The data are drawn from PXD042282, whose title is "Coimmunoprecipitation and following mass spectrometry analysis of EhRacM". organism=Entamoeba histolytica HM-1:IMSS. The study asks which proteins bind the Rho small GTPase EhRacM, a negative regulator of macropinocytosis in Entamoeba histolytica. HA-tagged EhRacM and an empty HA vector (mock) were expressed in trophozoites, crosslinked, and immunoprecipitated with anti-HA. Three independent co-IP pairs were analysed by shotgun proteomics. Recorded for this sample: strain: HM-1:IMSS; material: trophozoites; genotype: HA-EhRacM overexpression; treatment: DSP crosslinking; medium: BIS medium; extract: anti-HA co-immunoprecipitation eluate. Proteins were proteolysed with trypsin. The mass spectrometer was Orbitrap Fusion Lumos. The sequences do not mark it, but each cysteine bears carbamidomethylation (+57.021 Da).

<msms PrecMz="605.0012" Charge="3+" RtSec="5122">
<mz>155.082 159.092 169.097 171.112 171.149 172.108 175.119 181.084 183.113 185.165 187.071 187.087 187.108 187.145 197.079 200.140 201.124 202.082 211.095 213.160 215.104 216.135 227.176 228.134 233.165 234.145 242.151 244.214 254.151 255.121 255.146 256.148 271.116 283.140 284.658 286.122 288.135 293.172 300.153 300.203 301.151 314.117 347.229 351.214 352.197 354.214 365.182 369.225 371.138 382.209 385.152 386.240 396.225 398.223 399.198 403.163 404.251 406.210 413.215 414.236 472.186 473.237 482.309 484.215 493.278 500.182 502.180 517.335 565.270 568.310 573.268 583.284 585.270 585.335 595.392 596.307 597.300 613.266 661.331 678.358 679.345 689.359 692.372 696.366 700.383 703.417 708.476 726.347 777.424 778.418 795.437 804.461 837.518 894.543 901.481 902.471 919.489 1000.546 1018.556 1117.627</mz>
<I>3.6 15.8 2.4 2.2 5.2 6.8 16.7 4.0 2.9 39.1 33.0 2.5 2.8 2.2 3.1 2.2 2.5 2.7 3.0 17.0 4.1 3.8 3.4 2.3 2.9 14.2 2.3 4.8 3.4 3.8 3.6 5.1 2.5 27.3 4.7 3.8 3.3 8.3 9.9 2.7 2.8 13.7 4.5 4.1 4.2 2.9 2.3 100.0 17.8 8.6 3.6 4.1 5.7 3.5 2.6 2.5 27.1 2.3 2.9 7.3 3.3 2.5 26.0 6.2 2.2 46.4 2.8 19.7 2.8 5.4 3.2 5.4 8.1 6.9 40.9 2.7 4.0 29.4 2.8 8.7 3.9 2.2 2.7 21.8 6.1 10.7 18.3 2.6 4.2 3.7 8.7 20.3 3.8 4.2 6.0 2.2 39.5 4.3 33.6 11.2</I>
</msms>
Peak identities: 159.09 -> Imm-W, 185.17 -> a2, 202.08 -> int. GGS, 213.16 -> b2, 216.14 -> y2-18, 228.13 -> int. LGG, 234.15 -> y2, 283.14 -> int. PGQ, 347.23 -> y3, 382.21 -> int. PGQV, 385.15 -> int. DTW-18, 386.24 -> y4-18, 396.23 -> b5-18, 403.16 -> int. DTW, 404.25 -> y4, 414.24 -> b5, 493.28 -> b6-18, 517.34 -> y5, 568.31 -> b7, 596.31 -> int. PGQVVD, 678.36 -> b8-18, 679.35 -> b8-17, 696.37 -> b8, 700.38 -> y13(2+), 703.42 -> y6, 777.42 -> b9-18, 795.44 -> b9, 804.46 -> y7, 901.48 -> y8-18, 902.47 -> y8-17, 919.49 -> y8, 1000.55 -> y9-18, 1018.56 -> y9, 1117.63 -> y10
Best candidate: VLGGSPGQVVDTWLGLSK
Estimated probability: 0.99
Monoisotopic mass: 1811.9781 Da; Intensity explained: 42%; Cleavages seen: 12 of 17; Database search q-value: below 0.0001; Precursor neutral mass: 1811.982 Da; Order not shown by the fragments: V1-L2, G3-S5, P6-G7, S17-K18